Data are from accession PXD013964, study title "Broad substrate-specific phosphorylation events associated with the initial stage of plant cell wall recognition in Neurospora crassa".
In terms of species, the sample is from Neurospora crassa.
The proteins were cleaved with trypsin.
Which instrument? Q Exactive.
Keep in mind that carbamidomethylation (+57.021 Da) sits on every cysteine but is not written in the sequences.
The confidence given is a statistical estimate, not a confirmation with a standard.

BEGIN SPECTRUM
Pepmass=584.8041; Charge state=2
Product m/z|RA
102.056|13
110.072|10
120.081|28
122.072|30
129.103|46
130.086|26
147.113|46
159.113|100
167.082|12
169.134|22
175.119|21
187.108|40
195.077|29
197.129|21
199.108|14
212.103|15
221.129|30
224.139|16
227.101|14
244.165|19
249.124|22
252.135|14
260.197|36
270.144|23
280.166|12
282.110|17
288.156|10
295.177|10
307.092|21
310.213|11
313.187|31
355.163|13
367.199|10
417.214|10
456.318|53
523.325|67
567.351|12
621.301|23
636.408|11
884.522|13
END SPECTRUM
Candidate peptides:
  SVTFIPLS(+79.97)PK (prob. 99%)
Explained intensity: 56%
Bonds covered: 5 of 9
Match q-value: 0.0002
Organism: Neurospora crassa
Observed mass: 1167.594 Da
Fragment ions: a2 = 159.113; y5-H3PO4 = 523.325; y1-H2O = 129.103; y1 = 147.113; b2 = 187.108; y3-H3PO4 = 313.187; int. TF-CO = 221.129; immonium F = 120.081; y1-NH3 = 130.086; b3-H2O = 270.144; y5 = 621.301; int. TF = 249.124; y2 = 244.165; y8-H3PO4 = 884.522; y6-H3PO4 = 636.408; b3 = 288.156; b4-H2O = 417.214